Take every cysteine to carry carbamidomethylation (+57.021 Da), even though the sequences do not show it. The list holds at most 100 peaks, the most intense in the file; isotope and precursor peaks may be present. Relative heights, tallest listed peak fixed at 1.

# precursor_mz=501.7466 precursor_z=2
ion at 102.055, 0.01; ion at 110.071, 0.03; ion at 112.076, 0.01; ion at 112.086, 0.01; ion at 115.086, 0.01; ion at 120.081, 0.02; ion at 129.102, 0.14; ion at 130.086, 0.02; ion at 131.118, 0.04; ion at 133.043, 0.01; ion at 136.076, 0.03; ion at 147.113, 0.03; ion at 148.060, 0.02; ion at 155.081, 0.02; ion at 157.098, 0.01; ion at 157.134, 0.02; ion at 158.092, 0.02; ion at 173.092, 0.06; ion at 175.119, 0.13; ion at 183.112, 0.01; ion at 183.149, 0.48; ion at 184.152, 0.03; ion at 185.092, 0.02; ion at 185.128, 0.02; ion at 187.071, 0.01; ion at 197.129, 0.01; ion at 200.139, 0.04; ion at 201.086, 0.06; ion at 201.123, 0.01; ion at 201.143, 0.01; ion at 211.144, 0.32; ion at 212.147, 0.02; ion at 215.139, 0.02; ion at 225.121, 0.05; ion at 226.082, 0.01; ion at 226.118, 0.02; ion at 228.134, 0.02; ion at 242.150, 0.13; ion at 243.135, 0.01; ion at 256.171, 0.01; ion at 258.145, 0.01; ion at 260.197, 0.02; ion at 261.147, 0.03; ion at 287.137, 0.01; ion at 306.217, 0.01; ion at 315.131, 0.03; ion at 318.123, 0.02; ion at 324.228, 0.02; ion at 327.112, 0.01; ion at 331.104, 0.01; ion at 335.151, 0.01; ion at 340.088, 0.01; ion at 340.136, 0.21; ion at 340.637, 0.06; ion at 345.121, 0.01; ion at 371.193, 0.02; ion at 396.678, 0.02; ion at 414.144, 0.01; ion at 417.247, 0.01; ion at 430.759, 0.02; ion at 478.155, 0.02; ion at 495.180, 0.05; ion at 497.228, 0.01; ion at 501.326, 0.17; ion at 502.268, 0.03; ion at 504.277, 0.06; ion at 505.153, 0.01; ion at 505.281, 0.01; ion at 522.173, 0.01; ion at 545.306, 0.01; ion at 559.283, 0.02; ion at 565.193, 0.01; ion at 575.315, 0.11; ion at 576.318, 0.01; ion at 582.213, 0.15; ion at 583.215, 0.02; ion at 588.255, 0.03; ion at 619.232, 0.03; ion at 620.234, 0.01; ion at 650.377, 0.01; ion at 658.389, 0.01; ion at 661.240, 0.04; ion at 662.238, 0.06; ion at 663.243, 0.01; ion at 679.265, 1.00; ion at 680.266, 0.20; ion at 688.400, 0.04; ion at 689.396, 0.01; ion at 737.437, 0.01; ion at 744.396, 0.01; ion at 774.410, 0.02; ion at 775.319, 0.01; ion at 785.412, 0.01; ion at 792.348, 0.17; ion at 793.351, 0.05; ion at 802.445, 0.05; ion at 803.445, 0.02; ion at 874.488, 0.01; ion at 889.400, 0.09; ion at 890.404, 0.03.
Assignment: LPLPSCCR (prob. 0.99)
Theoretical neutral mass: 1001.4787 Da; Precursor mass error: -0.0 ppm; Matched intensity: 63%
Annotation: 175.119 is y1 | 335.151 is y2 | 495.180 is y3 | 582.213 is y4 | 679.265 is y5 | 340.136 is y5²⁺ | 792.348 is y6 | 396.678 is y6²⁺ | 889.400 is y7 | 211.144 is b2 | 324.228 is b3 | 158.092 is y1-NH3 | 318.123 is y2-NH3 | 478.155 is y3-NH3 | 662.238 is y5-NH3 | 775.319 is y6-NH3 | 306.217 is b3-H2O | 183.149 is a2 | 157.098 is PS-CO internal | 185.092 is PS internal | 327.112 is PSC-H2O internal | 345.121 is PSC internal | 505.153 is PSCC internal | 112.086 is Imm-R-NH3 | 133.043 is Imm-C(cam) | 184.152 is a2 13C | 212.147 is b2 13C | 340.637 is y5²⁺ 13C | 583.215 is y4 13C | 663.243 is y5-NH3 13C | 680.266 is y5 13C | 793.351 is y6 13C | 890.404 is y7 13C

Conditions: Experimental condition: run type: standard. Fragmentation method: HCD. These are synthetic peptides, not a digest.